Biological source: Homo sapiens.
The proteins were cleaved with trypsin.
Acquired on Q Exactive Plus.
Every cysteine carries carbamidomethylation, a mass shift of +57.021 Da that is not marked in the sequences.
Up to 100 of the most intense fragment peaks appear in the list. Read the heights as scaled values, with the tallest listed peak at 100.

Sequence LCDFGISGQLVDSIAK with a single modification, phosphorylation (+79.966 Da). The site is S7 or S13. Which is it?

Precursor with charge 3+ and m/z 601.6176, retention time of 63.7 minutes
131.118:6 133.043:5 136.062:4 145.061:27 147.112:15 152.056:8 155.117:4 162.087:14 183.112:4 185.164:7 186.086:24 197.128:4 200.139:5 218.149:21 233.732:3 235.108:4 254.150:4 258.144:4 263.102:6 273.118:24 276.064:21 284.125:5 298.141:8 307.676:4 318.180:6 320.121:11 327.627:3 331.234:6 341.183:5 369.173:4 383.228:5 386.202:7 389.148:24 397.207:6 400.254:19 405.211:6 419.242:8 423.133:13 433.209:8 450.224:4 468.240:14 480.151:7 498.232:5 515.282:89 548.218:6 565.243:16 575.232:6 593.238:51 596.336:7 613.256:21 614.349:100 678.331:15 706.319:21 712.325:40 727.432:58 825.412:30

Supporting ion data: y5 at 613.256, y6 at 712.325 and y7 at 825.412. Fit: S13, not S7. Modified at S13: LCDFGISGQLVDS[Phospho]IAK.

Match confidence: 99%
Matched peaks: y1 (147.112), y2 (218.149), y3 (331.234), y4 (498.232), y5 (613.256), y6 (712.325), y7 (825.412), b3 (389.148), b5 (593.238), b6 (706.319), y2-H2O (200.139), y4-H3PO4 (400.254), y5-H3PO4 (515.282), y5-H3PO4++ (258.144), y6-H3PO4 (614.349), y6-H3PO4++ (307.676), y7-H3PO4 (727.432), b5-H2O (575.232), a5 (565.243), int. SG (145.061), int. GQ (186.086), int. DF-CO (235.108), int. DF (263.102), int. SGQ (273.118), int. CD (276.064), int. FGI (318.180), int. DFG (320.121), int. ISGQ (386.202), int. FGIS (405.211), int. CDF (423.133), int. DFGI (433.209), int. CDFG (480.151), Imm-C(cam) (133.043)